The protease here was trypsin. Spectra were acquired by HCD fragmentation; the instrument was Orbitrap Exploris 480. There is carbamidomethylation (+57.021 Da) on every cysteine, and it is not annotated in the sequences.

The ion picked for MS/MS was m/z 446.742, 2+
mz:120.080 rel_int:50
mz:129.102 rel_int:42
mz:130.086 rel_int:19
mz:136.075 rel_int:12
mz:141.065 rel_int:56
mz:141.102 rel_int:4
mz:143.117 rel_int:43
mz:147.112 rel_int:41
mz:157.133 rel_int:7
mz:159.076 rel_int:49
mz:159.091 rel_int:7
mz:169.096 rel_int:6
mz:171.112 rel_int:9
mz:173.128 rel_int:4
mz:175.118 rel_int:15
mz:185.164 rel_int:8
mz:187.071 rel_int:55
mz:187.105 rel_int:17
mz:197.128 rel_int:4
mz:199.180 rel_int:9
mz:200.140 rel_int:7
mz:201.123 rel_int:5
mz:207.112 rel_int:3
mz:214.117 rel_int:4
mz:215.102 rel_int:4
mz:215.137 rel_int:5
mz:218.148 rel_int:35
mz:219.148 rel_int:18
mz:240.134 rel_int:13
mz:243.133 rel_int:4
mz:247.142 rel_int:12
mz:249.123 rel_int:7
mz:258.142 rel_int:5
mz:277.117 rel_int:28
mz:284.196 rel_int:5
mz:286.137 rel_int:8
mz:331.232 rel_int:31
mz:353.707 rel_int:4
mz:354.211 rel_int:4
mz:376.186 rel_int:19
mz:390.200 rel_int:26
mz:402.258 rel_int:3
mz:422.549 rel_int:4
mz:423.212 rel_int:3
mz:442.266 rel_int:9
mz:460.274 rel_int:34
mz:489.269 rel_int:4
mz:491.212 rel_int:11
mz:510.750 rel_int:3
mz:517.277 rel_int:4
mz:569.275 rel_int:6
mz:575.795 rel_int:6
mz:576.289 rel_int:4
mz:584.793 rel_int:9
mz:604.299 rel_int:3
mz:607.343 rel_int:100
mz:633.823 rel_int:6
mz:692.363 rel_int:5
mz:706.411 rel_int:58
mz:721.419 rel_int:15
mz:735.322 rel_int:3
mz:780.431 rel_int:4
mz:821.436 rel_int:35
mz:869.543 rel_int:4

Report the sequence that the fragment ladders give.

Precursor record: m/z 446.742 | charge 2+ | neutral mass 891.469 Da.

y-ion ladder, read starting at the C-terminus, from H2O plus a proton (19.018):
y1 147.112: +128.094 = K
y2 218.148: +71.036 = A
y3 331.232: +113.084 = L/I
y4 460.274: +129.042 = E
y5 607.343: +147.069 = F
y6 706.411: +99.068 = V
y7 821.436: +115.025 = D
Spacing between the final y ion and MH+: 71.04 = A

The b-ion series, read from the N-terminus, with a start of 1.007 (one proton):
b ion 187.071: +186.064 = a gap consistent with W, or A + D, or E + G
b ion 286.137: +99.066 = V

It matches ADVFELAK, which is 891.470 Da by calculation. The mass differences alone cannot distinguish L from I.

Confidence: 99%
Identified fragments: 147.112 = y1; 218.148 = y2; 331.232 = y3; 460.274 = y4; 607.343 = y5; 706.411 = y6; 353.707 = y6^2+; 821.436 = y7; 187.071 = b2; 286.137 = b3; 129.102 = y1-H2O; 130.086 = y1-NH3; 200.140 = y2-H2O; 201.123 = y2-NH3; 442.266 = y4-H2O; 159.076 = a2; 258.142 = a3; 187.105 = int(DV-CO); 215.102 = int(DV); 215.137 = int(EL-CO); 219.148 = int(VF-CO); 243.133 = int(EL); 247.142 = int(VF); 249.123 = int(FE-CO); 277.117 = int(FE); 376.186 = int(VFE); 390.200 = int(FEL); 489.269 = int(VFEL); 491.212 = int(DVFE); 120.080 = immonium F